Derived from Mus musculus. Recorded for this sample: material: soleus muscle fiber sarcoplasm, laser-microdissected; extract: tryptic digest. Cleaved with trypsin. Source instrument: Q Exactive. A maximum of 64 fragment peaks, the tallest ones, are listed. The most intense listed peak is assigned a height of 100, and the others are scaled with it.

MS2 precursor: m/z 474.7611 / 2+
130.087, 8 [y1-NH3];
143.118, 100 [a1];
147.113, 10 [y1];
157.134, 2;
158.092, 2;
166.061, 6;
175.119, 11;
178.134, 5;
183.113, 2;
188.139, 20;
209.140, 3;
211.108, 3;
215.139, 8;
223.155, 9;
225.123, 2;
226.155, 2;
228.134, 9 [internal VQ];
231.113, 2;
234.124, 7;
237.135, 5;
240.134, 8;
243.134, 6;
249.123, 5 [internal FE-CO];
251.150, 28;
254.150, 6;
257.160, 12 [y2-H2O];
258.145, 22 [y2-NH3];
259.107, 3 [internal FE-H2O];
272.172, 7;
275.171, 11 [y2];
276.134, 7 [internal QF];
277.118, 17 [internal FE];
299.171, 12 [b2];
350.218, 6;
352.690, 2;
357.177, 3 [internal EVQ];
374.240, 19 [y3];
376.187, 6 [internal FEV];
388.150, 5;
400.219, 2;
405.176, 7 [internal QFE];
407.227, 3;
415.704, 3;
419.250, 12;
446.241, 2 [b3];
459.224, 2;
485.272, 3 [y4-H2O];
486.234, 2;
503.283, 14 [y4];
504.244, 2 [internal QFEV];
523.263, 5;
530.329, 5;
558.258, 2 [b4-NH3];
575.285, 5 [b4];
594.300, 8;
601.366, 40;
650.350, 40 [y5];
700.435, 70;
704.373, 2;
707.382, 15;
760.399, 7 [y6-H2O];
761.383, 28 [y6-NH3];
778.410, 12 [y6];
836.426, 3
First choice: [+57.0215]-LQFEVQK (0.90)
Chemical formula: C43H69N11O13
Calculated mass: 947.5076 Da
Intensity explained: 52%
Protein match: Titin (Ttn, A2ASS6)
Position in protein: 1963-1969
Residues the ladder does not order: none